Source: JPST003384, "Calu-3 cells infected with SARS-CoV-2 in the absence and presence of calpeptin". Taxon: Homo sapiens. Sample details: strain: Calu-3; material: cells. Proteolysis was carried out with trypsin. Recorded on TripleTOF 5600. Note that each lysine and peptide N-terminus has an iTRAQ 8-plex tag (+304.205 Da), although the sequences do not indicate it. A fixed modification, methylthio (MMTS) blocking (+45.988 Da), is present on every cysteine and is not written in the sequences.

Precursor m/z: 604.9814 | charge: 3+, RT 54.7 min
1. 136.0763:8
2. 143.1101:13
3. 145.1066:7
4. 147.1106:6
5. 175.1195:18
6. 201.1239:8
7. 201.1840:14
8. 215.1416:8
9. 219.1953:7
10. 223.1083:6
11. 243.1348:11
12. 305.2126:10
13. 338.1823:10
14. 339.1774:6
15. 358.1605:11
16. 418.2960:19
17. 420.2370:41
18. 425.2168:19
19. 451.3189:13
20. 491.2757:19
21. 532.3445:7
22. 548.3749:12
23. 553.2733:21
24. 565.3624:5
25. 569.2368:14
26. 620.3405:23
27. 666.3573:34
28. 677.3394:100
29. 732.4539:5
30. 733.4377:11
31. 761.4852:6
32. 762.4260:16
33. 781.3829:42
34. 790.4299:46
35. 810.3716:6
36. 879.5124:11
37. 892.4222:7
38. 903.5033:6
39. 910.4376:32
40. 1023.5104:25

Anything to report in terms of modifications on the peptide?
No modification to report.

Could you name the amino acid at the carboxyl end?
R = arginine.

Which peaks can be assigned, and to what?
{"175.1195": "y1 +R", "338.1823": "y2 +Y", "425.2168": "y3 +S", "553.2733": "y4 +Q", "666.3573": "y5 +L", "781.3829": "y6 +D", "910.4376": "y7 +E", "1023.5104": "y8 +L", "420.2370": "b1 +D", "491.2757": "b2 +A", "677.3394": "b4 +EG", "790.4299": "b5 +I", "903.5033": "b6 +L", "892.4222": "y7-18", "762.4260": "a5", "243.1348": "internal LE", "358.1605": "internal LED", "136.0763": "Y immonium", "305.2126": "cleaved tag"}

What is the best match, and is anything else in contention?
* DAEGILEDLQSYR, probability 99%

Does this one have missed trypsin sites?
Missed sites: 0.

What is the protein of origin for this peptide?
CYFIP-related Rac1 interactor B (CYRIB, Q9NUQ9), residues 45 to 57.

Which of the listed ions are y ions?
y1, y2, y3, y4, y5, y6, y7 and y8.